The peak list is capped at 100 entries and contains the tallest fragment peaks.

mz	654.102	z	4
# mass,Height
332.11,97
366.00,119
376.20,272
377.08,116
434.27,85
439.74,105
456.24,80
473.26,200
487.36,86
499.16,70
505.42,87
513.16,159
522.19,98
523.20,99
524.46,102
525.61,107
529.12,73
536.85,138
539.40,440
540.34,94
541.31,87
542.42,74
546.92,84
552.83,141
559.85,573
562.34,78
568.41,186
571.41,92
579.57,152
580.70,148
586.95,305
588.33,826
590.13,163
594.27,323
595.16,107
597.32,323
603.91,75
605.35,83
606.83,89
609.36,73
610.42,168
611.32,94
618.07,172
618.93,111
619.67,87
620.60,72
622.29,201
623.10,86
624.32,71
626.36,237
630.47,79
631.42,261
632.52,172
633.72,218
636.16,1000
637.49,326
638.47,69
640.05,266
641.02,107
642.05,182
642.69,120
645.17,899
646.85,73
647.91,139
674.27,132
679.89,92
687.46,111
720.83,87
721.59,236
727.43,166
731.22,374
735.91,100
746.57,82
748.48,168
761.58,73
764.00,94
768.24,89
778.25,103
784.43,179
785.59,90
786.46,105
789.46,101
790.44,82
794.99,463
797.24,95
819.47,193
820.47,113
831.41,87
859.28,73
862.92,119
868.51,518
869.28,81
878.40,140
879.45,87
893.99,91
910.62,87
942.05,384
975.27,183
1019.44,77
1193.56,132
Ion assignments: 434.27 = y4, 559.85 = b6(2+), 586.95 = y9(2+), 594.27 = y5, 595.16 = y5 M+1, 630.47 = b4-H2O, 721.59 = b9(2+), 731.22 = y6, 748.48 = y12(2+), 761.58 = b5, 794.99 = b10(2+) or b16(3+), 868.51 = b11(2+), 878.40 = y7, 879.45 = y7 M+1, 942.05 = b12(2+)
Likeliest peptide: (tmt)-FLTGIK(tmt)PPEFFFHC(cam)MAGR 99%
Mods: a TMT 6/10/11-plex tag on the N-terminus, a TMT 6/10/11-plex tag on K6 and carbamidomethylation on C14
Chemical formula: C118[13C]8H187N27[15N]2O27S2
Theoretical neutral mass: 2612.3802 Da
Cleavages seen: 7 of 17
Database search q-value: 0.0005
From protein: DNA-directed RNA polymerase I subunit RPA1 (POLR1A, O95602)
Residues: 955-972
Species: Homo sapiens

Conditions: This sample is of Homo sapiens origin. Sample details: fraction: 18. The sample was digested using trypsin. Acquisition details: instrument Orbitrap Fusion Lumos, fragmentation CID. MS2 resolution: low (0.5 m/z tolerance).